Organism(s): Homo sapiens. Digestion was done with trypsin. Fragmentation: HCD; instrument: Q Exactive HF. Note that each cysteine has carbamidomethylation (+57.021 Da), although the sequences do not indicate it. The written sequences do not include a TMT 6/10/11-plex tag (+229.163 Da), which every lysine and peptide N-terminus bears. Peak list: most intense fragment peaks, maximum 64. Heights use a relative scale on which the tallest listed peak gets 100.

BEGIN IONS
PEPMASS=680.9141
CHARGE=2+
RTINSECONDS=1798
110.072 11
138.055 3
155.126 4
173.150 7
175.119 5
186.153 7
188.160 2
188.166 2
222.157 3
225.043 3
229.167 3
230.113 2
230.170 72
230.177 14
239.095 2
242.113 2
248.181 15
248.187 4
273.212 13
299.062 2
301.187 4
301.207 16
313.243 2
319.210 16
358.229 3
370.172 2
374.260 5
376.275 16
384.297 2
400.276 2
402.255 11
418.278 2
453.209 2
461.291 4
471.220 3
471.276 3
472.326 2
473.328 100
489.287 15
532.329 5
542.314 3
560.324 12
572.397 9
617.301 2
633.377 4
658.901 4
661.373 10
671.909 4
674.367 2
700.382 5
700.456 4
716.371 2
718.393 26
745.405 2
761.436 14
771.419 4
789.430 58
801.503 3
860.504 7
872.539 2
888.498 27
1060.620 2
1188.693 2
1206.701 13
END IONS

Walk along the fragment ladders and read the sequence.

The precursor appears at m/z 680.9141 with charge 2+; its neutral mass is 1359.814 Da.

y series, read from the C-terminus, beginning at water plus a proton (19.018):
y1 376.275: +357.257 = K(+229.16)
y2 473.328: +97.053 = P
y3 572.397: +99.069 = V
y? 700.456: +128.059 = perhaps Q, or A + G (order unknown)
y? 801.503: +101.047 = T
y? 872.539: +71.036 = A
y? 1060.620: +188.081 = perhaps G + M, or S + T (order unknown)
MH+ exceeds the last y ion by 300.20, corresponding to A with the terminal +229.16

Reading from the N-terminal end, the b series starts at a proton (1.007):
b1 301.207: +300.200 = A with the terminal +229.16
b2 402.255: +101.048 = T
b3 489.287: +87.032 = S
b4 560.324: +71.037 = A
b5 661.373: +101.049 = T
b6 718.393: +57.020 = G
b7 789.430: +71.037 = A
b8 888.498: +99.068 = V
Delta mass, final b ion to full peptide (MH+ minus water): 454.31 = perhaps K(+229.16) + P (order unknown)

Sequence matched: ATSATGAVPK (theoretical mass 1359.813 Da).

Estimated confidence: 99%
Peak annotations: 473.328 (y_2) | 230.170 (cleaved tag) | 789.430 (b_7) | 888.498 (b_8) | 718.393 (b_6) | 301.207 (b_1) | 376.275 (y_1) | 489.287 (b_3) | 761.436 (a_7) | 273.212 (a_1) | 560.324 (b_4) | 402.255 (b_2) | 661.373 (b_5) | 572.397 (y_3) | 860.504 (a_8) | 532.329 (a_4) | 700.382 (b_6-H2O) | 374.260 (a_2) | 671.909 (precursor-H2O++) | 633.377 (a_5) | 700.456 (y_5) | 771.419 (b_7-H2O) | 461.291 (a_3) | 542.314 (b_4-H2O) | 471.276 (b_3-H2O) | 801.503 (y_6) | 872.539 (y_7) | 1060.620 (y_9) | 230.113 (internal ATG)